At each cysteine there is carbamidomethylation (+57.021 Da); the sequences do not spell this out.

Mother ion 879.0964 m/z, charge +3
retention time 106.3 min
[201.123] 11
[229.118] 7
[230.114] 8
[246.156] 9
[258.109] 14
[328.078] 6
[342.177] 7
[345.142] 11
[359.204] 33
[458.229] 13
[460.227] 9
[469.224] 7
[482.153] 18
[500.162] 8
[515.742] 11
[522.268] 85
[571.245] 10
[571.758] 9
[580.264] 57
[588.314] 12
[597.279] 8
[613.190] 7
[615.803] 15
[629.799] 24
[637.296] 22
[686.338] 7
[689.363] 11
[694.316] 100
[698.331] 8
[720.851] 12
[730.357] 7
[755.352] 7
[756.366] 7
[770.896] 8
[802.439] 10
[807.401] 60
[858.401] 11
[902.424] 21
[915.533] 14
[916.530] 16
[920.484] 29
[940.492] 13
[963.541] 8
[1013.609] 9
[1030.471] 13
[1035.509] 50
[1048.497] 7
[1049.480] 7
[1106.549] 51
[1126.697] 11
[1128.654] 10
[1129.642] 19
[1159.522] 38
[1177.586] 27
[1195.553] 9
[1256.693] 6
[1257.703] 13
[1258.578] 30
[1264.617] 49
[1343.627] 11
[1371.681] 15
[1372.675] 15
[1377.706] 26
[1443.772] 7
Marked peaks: 359.204: y3 | 522.268: y4 | 637.296: y5 | 694.316: y6 | 807.401: y7 | 920.484: y8 | 1035.509: y9 | 1106.549: y10 | 1177.586: y11 | 1264.617: y12 | 1377.706: y13 | 469.224: b4 | 597.279: b5 | 698.331: b6 | 755.352: b7 | 902.424: b8 | 1030.471: b9 | 515.742: b9^2 | 1159.522: b10 | 580.264: b10^2 | 629.799: b11^2 | 1371.681: b12 | 686.338: b12^2 | 858.401: b16^2 | 342.177: y3-NH3 | 720.851: b13-H2O^2 | 756.366: b14-H2O^2 | 201.123: internal-SL | 229.118: internal-EV | 230.114: internal-QT | 258.109: internal-QE | 345.142: internal-SAAD | 1372.675: b12 isotope
Candidate: MSLHQTGFQEVLSAADLLGDYPSR 0.99
Theoretical neutral mass: 2634.2748 Da
Error: -2.8 ppm
From protein: Hydrogenase expression/formation protein HupD (hybD, A0A3G8M998)
Position in protein: 91-114
Stretches of unproven order: M1-H4, P22-R24

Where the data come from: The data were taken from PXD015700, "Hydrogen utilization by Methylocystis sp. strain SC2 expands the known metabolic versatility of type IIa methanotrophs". Sample species: Methylocystis hydrogenophila. Conditions of this sample: strain: SC2; material: cells. Digestion protease: trypsin. The mass spectrometer used for acquisition was Q Exactive.